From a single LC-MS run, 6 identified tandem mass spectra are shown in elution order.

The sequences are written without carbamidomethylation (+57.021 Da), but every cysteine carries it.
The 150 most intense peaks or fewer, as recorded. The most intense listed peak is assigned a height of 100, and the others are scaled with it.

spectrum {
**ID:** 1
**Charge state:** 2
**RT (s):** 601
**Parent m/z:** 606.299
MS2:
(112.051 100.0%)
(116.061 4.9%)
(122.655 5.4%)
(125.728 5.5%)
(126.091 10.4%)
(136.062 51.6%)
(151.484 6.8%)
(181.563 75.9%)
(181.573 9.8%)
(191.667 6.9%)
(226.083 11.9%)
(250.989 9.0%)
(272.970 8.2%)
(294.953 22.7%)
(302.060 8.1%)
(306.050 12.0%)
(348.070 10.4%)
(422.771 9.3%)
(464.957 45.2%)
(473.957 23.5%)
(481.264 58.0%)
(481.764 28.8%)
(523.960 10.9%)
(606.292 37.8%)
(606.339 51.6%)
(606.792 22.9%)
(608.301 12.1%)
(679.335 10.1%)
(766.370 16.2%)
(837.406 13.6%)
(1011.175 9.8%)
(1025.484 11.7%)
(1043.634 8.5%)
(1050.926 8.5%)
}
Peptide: VSSTASASSATSR [0.90]
Matched intensity: 9%; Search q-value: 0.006
Annotated peaks:
y6 608.301
y7 679.335
y8 766.370
y9 837.406
y11 1025.484

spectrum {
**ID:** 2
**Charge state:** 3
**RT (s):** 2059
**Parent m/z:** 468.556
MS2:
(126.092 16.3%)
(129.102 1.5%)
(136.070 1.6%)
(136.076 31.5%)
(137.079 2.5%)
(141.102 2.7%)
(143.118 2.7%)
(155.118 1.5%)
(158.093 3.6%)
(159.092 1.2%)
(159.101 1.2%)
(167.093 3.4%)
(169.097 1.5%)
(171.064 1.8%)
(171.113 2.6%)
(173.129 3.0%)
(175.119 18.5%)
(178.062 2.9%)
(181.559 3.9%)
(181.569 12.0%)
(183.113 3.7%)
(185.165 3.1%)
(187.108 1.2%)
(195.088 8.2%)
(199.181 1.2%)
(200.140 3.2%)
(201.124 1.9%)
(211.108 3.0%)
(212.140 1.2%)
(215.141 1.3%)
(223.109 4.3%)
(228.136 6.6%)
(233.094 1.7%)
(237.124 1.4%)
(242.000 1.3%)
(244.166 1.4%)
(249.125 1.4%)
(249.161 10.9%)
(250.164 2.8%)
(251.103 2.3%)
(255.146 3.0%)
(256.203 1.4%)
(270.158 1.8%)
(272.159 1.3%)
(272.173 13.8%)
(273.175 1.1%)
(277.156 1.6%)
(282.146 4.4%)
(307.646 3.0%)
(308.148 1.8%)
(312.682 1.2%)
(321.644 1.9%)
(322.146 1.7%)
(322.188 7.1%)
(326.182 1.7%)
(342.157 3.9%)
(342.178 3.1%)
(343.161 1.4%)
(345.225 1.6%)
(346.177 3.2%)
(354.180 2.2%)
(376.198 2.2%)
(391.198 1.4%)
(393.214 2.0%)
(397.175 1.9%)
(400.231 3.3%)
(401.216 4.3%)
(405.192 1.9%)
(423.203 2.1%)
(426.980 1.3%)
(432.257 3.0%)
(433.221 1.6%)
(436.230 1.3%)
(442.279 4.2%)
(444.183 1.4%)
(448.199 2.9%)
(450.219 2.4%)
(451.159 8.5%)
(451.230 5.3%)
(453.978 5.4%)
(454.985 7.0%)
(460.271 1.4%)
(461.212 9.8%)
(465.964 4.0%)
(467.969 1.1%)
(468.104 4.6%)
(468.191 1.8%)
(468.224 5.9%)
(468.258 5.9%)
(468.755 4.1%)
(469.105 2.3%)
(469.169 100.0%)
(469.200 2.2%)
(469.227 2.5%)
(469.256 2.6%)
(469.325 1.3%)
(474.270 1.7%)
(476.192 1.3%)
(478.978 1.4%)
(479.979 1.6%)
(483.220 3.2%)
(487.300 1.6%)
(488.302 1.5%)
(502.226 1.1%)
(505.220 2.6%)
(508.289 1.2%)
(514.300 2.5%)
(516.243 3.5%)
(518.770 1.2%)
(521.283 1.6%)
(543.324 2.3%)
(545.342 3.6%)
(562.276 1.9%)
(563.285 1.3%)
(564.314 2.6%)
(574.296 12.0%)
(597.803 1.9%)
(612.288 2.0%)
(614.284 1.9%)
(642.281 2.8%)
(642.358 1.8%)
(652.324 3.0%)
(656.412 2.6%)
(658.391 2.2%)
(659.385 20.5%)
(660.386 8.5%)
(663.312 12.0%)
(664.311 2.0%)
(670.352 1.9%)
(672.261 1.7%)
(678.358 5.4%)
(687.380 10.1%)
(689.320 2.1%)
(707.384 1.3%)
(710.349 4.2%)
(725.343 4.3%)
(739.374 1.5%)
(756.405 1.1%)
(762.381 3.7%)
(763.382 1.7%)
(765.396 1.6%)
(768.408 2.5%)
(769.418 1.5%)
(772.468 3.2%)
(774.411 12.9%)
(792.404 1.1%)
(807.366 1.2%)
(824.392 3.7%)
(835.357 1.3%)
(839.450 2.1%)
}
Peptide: GHFYHVFDEPR [0.99]
Matched intensity: 21%; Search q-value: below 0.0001
Annotated peaks:
y1 175.119
y2 272.173
y3 401.216
y4 516.243
y5 663.312
y6 762.381
y7^2 450.219
b2 195.088
b3 342.157
b4 505.220
b5 642.281
b5^2 321.644
b8^2 502.226
y1-NH3 158.093
y2-NH3 255.146
a2 167.093
a5 614.284
internal HFY 448.199
Y immonium 136.076
Y immonium iso1 137.079
y2 iso1 273.175
b3 iso1 343.161
y5 iso1 664.311
y6 iso1 763.382
Likely also present: YSLLNGDR (2+, m/z 469.24): b2 251.103, y4 461.212, y5 574.296, y6 687.380, y7 774.411

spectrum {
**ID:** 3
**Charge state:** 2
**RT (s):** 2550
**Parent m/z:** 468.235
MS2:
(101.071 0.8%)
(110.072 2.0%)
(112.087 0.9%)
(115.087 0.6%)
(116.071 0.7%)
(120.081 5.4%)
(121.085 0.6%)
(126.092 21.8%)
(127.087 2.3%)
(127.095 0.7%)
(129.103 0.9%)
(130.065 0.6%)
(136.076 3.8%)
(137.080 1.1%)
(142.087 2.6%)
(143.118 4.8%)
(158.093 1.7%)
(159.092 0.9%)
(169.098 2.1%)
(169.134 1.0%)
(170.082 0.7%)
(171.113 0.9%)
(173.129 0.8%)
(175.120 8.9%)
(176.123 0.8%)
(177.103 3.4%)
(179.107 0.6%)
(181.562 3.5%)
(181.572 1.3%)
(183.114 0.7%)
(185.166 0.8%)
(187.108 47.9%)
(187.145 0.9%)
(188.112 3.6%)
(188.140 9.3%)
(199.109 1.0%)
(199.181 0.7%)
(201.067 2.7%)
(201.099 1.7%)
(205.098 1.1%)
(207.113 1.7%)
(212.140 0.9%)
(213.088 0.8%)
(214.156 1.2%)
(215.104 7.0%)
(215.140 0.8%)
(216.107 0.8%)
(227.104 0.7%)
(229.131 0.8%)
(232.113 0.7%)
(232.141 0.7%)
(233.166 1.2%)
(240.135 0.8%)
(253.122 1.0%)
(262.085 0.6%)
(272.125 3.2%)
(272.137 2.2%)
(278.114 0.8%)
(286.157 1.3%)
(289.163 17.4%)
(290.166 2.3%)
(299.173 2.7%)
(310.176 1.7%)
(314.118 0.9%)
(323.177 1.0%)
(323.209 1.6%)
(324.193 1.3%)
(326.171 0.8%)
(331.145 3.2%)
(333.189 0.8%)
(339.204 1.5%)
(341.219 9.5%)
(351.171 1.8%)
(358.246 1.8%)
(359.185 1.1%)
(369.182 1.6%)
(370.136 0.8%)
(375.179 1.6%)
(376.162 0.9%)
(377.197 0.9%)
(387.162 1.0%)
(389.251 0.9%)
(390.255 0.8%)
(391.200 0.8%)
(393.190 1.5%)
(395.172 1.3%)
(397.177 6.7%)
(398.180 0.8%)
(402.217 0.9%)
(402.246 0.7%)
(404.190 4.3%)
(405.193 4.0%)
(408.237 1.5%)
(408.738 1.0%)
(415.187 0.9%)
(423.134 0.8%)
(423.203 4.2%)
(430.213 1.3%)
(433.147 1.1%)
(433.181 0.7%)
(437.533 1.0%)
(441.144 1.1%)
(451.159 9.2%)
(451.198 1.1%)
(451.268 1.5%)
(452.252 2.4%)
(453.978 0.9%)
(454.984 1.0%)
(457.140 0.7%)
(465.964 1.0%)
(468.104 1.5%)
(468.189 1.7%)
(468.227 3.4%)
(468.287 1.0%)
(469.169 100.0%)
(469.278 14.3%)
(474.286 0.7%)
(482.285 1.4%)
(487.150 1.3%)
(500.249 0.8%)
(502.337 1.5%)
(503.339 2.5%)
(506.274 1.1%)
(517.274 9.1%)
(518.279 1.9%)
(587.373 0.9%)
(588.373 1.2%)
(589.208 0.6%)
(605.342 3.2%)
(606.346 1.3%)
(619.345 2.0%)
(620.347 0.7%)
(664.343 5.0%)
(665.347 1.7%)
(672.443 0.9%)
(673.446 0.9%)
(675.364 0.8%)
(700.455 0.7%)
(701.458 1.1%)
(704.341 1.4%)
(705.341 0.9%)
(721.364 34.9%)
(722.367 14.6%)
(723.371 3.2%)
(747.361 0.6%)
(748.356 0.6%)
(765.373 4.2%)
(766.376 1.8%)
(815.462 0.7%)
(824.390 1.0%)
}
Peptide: DVGFLDNR [0.99]
Matched intensity: 36%; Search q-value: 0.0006
Annotated peaks:
y1 175.120
y2 289.163
y3 404.190
y4 517.274
y5 664.343
y6 721.364
b2 215.104
b3 272.125
y1-NH3 158.093
y2-NH3 272.137
y3-NH3 387.162
y4-NH3 500.249
y6-NH3 704.341
a2 187.108
internal GF-CO 177.103
internal GF 205.098
R-NH3 immonium 112.087
F immonium 120.081
F immonium iso1 121.085
y1 iso1 176.123
a2 iso1 188.112
b2 iso1 216.107
y2 iso1 290.166
y4 iso1 518.279
y5 iso1 665.347
y6-NH3 iso1 705.341
y6 iso1 722.367
y6 iso2 723.371

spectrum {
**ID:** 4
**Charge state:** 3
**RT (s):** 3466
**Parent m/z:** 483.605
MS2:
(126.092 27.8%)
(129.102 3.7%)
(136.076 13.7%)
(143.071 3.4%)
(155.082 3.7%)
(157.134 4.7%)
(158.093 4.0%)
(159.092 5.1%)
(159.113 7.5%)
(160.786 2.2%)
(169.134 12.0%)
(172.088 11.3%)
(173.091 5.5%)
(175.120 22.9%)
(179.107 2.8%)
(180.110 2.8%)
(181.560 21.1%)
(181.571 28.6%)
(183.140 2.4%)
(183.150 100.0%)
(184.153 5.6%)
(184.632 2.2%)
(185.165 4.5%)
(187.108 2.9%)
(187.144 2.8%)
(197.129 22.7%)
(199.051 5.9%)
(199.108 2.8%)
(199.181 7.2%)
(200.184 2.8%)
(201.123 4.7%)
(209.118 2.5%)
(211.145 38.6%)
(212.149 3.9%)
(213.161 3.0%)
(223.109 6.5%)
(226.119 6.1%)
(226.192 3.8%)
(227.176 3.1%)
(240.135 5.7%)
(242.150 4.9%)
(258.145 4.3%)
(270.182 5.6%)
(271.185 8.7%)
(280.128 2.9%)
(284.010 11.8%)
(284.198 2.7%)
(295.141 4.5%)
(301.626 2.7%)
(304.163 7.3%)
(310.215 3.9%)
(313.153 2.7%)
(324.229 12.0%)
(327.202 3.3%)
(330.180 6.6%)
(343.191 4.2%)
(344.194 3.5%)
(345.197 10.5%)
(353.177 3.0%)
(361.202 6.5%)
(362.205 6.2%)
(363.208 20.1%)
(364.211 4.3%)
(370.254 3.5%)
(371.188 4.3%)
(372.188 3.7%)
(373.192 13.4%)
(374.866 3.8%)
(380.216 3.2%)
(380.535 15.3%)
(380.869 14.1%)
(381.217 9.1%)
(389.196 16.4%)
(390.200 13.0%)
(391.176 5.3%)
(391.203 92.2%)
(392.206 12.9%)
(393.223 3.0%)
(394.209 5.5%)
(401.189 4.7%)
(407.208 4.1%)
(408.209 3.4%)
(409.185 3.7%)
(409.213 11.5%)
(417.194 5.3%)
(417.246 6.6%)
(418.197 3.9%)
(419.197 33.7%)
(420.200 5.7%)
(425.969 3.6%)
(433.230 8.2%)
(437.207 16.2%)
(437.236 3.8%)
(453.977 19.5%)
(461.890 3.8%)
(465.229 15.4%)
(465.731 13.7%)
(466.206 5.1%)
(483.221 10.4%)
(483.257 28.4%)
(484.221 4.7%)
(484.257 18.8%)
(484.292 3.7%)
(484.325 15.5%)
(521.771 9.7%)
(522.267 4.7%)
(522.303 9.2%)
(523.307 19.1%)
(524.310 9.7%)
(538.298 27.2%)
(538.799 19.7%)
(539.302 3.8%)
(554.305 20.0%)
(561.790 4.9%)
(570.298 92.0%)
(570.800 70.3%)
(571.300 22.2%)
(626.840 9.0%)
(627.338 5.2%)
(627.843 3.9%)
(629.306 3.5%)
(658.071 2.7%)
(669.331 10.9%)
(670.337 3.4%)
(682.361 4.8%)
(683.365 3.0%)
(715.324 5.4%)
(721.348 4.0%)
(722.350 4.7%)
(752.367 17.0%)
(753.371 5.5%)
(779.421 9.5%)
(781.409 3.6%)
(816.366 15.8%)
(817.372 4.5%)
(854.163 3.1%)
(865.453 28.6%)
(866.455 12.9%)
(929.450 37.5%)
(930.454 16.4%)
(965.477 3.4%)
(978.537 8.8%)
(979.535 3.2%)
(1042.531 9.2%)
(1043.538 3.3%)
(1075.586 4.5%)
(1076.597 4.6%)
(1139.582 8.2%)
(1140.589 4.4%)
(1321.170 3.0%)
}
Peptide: VPLPILM(ox)DHIER [0.99]
Matched intensity: 40%; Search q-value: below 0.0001
Annotated peaks:
y1 175.120
y2 304.163
y3 417.246
y4 554.305
y5 669.331
y6 816.366
y7 929.450
y7^2 465.229
y8 1042.531
y8^2 521.771
y9 1139.582
y9^2 570.298
y9^3 380.535
y10^2 626.840
b2 197.129
b3 310.215
y1-NH3 158.093
y6-CH4SO 752.367
y7-CH4SO 865.453
y7-CH4SO^2 433.230
y8-CH4SO 978.537
y9-CH4SO 1075.586
y9-CH4SO^2 538.298
y9-NH3^2 561.790
a2 169.134
internal LPI 324.229
y9^3 iso1 380.869
y7^2 iso1 465.731
y9-CH4SO^2 iso1 538.799
y9-CH4SO^2 iso2 539.302
y9^2 iso1 570.800
y9^2 iso2 571.300
y10^2 iso1 627.338
y10^2 iso2 627.843
y5 iso1 670.337
y6-CH4SO iso1 753.371
y6 iso1 817.372
y7-CH4SO iso1 866.455
y7 iso1 930.454
y8-CH4SO iso1 979.535
y8 iso1 1043.538
y9-CH4SO iso1 1076.597
y9 iso1 1140.589

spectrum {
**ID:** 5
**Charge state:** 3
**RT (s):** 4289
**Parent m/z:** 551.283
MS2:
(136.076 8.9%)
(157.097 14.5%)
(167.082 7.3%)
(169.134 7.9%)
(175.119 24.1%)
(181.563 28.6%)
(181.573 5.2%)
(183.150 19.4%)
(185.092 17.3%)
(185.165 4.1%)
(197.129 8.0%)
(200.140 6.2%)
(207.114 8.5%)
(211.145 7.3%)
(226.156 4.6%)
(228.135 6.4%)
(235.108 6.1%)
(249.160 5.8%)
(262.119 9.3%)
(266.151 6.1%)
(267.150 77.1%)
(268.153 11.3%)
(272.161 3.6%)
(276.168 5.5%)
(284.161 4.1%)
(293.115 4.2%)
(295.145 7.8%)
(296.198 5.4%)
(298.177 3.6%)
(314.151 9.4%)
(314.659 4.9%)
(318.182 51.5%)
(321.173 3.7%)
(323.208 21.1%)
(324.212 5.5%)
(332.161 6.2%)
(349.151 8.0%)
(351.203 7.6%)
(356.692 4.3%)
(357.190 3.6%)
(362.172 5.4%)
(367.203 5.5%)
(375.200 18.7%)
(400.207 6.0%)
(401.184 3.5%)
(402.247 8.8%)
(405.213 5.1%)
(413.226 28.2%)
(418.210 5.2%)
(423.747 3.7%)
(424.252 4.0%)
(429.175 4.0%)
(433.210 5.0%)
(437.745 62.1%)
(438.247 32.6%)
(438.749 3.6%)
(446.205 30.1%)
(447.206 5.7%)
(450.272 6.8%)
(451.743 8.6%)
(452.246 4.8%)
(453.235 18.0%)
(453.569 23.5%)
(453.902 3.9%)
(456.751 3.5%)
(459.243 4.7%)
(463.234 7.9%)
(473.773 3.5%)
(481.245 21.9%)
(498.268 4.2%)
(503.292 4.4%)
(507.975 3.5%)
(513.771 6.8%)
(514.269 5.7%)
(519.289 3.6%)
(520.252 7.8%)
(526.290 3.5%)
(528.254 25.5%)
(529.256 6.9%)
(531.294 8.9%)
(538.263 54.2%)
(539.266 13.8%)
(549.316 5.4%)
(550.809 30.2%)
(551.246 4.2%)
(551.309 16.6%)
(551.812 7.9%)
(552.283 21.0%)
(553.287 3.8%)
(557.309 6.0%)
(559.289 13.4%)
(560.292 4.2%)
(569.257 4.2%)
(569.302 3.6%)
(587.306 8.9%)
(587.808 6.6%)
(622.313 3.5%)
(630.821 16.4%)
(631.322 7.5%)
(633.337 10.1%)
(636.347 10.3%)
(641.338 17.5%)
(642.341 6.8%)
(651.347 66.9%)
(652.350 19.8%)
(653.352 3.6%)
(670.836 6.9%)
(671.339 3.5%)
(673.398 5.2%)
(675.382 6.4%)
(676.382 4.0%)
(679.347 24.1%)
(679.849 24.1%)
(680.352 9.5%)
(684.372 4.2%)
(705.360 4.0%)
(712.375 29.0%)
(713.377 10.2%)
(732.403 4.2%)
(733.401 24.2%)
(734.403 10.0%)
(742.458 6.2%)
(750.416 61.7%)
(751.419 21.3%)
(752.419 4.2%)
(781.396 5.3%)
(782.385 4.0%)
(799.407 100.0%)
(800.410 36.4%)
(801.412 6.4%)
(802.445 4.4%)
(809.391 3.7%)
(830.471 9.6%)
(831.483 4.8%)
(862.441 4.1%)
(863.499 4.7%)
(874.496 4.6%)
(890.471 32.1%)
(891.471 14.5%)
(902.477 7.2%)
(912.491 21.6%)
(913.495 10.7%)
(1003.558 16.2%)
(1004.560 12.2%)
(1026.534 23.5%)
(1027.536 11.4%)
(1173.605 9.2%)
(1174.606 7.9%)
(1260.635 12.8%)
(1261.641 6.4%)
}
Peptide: FFPSFNISAIDHTR [0.99]
Matched intensity: 41%; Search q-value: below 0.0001
Annotated peaks:
y1 175.119
y2 276.168
y3 413.226
y4 528.254
y5 641.338
y5^2 321.173
y6 712.375
y6^2 356.692
y7 799.407
y7^2 400.207
y8 912.491
y8^2 456.751
y9 1026.534
y9^2 513.771
y10 1173.605
y10^2 587.306
y11 1260.635
y11^2 630.821
y12^2 679.347
y12^3 453.235
b2 295.145
y7-H2O 781.396
y7-NH3 782.385
y11-NH3^2 622.313
y12-NH3^2 670.836
a2 267.150
internal ISA 272.161
internal FPS-H2O 314.151
internal FPS 332.161
internal SFN 349.151
internal PSFN 446.205
internal PSFNI 559.289
a2 iso1 268.153
y6^2 iso1 357.190
internal PSFN iso1 447.206
y12^3 iso1 453.569
y12^3 iso2 453.902
y9^2 iso1 514.269
y4 iso1 529.256
internal PSFNI iso1 560.292
y10^2 iso1 587.808
y11^2 iso1 631.322
y5 iso1 642.341
y12-NH3^2 iso1 671.339
y12^2 iso1 679.849
y12^2 iso2 680.352
y6 iso1 713.377
y7 iso1 800.410
y7 iso2 801.412
y8 iso1 913.495
y9 iso1 1027.536
y10 iso1 1174.606
y11 iso1 1261.641

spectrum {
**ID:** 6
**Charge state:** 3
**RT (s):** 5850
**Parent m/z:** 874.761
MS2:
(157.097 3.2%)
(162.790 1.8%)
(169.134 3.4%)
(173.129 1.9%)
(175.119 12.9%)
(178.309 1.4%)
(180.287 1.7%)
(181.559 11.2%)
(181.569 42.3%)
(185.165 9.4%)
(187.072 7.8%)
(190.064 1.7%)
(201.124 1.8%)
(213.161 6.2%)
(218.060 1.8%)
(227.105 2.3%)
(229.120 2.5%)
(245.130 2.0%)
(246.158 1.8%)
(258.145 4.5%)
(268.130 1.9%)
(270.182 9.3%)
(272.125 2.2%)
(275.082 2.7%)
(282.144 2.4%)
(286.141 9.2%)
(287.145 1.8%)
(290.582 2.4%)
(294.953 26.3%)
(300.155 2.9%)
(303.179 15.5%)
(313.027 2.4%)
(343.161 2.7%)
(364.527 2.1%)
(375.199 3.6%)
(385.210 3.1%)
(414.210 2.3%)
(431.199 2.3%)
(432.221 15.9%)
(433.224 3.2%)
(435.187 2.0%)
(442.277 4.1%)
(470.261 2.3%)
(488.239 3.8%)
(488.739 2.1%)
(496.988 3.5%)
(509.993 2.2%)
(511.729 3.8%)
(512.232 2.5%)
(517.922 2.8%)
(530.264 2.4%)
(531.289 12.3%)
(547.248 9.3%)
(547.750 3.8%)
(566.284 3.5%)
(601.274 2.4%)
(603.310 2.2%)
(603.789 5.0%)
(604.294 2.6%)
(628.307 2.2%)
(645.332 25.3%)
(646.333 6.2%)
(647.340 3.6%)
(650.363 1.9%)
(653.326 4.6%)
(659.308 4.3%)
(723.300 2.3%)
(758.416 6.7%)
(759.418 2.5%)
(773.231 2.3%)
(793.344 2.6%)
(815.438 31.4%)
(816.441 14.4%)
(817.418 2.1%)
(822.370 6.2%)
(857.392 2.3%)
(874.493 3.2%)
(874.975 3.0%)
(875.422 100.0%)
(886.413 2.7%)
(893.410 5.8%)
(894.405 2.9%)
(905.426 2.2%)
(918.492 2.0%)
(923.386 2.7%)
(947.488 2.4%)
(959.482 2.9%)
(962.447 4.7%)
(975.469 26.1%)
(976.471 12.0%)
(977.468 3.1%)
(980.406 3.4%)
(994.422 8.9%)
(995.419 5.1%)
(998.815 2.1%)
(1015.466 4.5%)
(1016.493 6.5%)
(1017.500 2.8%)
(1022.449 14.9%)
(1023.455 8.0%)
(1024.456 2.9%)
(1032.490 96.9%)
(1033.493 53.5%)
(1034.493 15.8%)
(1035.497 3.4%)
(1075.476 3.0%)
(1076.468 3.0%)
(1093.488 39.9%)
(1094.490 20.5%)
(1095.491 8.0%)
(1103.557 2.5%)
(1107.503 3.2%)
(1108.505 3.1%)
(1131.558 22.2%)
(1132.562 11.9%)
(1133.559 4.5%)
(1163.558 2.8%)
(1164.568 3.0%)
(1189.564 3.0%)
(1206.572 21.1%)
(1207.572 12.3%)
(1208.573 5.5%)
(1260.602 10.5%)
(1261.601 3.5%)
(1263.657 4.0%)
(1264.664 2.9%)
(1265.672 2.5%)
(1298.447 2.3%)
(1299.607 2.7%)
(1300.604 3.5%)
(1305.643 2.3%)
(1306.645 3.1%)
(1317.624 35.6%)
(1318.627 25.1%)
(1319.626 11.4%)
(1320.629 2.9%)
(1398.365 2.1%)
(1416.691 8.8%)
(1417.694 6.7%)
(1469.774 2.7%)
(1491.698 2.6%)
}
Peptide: VLGMEEYAEALVGEVGCGLNVEQR [0.99]
Matched intensity: 67%; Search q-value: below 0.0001
Annotated peaks:
y1 175.119
y2 303.179
y3 432.221
y4 531.289
y5 645.332
y6 758.416
y7 815.438
y8 975.469
y8^2 488.239
y9 1032.490
y10 1131.558
y10^2 566.284
y11 1260.602
y12 1317.624
y13 1416.691
b2 213.161
b3 270.182
b5 530.264
b6 659.308
b7 822.370
b8 893.410
b9 1022.449
b10 1093.488
b11 1206.572
b12 1305.643
b14 1491.698
y3-H2O 414.210
y5-NH3 628.307
y9-NH3 1015.466
y12-H2O 1299.607
y12-NH3 1300.604
b10-H2O 1075.476
a2 185.165
internal VG 157.097
internal GE 187.072
internal GC-CO 190.064
internal EV-CO 201.124
internal GC 218.060
internal EV 229.120
internal VGE-H2O 268.130
internal AEA 272.125
internal GCG 275.082
internal VGE 286.141
internal NVE 343.161
internal AEAL 385.210
internal LGME 431.199
internal YAEA 435.187
internal VGE iso1 287.145
y3 iso1 433.224
y8^2 iso1 488.739
y5 iso1 646.333
y5 iso2 647.340
y6 iso1 759.418
y7 iso1 816.441
y8 iso1 976.471
y8 iso2 977.468
b9 iso1 1023.455
b9 iso2 1024.456
y9 iso1 1033.493
y9 iso2 1034.493
y9 iso3 1035.497
b10 iso1 1094.490
b10 iso2 1095.491
y10 iso1 1132.562
y10 iso2 1133.559
b11 iso1 1207.572
b11 iso2 1208.573
y11 iso1 1261.601
b12 iso1 1306.645
y12 iso1 1318.627
y12 iso2 1319.626
y12 iso3 1320.629
y13 iso1 1417.694

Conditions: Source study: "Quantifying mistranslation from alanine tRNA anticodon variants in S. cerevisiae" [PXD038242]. The sample was prepared from Saccharomyces cerevisiae. The protein sample was treated with trypsin for digestion. Peptides were fragmented with HCD and the spectra were recorded on Orbitrap Eclipse.